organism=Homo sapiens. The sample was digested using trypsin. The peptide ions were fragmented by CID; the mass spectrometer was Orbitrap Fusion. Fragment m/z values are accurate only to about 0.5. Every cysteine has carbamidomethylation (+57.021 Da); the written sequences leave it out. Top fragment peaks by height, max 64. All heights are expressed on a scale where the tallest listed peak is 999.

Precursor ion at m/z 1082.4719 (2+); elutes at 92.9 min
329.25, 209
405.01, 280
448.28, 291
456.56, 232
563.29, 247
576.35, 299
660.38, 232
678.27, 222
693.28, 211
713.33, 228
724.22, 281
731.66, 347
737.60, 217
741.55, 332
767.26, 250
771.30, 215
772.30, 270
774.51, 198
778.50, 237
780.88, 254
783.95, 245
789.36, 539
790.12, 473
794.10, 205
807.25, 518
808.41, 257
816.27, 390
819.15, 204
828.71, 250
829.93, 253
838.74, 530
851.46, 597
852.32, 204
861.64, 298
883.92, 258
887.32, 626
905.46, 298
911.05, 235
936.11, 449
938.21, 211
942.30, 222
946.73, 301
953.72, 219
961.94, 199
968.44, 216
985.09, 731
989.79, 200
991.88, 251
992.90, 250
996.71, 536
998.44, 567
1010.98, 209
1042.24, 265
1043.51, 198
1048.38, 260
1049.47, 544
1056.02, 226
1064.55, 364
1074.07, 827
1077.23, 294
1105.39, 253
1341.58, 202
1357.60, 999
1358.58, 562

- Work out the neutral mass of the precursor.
  Neutral mass = 2 × (m/z − 1.00728) = 2162.929 Da.

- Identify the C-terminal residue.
  It is lysine (K).

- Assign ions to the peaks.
  693.28: y6+; 851.46: y8+ +GT; 998.44: y9+ +F; 1357.60: y12+ +PFD; 405.01: b4+; 563.29: b6+ +AS; 678.27: b7+ +D; 807.25: b8+ +E; 660.38: b7-H2O+; 789.36: b8-H2O+; 448.28: a5+; 808.41: b8+ M+1; 852.32: y8+ M+1; 1358.58: y12+ M+1

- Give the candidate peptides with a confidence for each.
  1. GEAFASDEPFDFGTQSTTEK	0.99